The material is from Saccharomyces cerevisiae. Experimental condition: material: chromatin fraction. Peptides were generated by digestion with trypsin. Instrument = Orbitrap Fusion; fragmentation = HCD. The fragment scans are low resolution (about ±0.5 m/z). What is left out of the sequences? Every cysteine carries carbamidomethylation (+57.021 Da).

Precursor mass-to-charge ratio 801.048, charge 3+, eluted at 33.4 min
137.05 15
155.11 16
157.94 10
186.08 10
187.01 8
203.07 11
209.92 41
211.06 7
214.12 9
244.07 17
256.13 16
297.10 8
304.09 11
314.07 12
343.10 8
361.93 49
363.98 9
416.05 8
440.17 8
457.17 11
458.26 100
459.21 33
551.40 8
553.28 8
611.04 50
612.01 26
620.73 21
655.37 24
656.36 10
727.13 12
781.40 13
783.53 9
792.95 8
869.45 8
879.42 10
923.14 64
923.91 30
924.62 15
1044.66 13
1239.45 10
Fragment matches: 155.11 = y1 | 416.05 = y4 | 553.28 = y5 | 781.40 = y7 | 551.40 = y16^3 | 923.14 = y18^2 | 1044.66 = y21^2 | 186.08 = b2 | 314.07 = b3 | 137.05 = y1-H2O | 297.10 = b3-NH3 | 157.94 = a2 or b3^2
Best match: NAQGGEPPILAGNSANEPMHSSSK(+8), strong, 90%
PTMs: a heavy SILAC label on K24; Calculated monoisotopic mass: 2400.1219 Da; Bond coverage: 8 of 23; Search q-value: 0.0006; Species: Saccharomyces cerevisiae; Observed mass: 2400.122 Da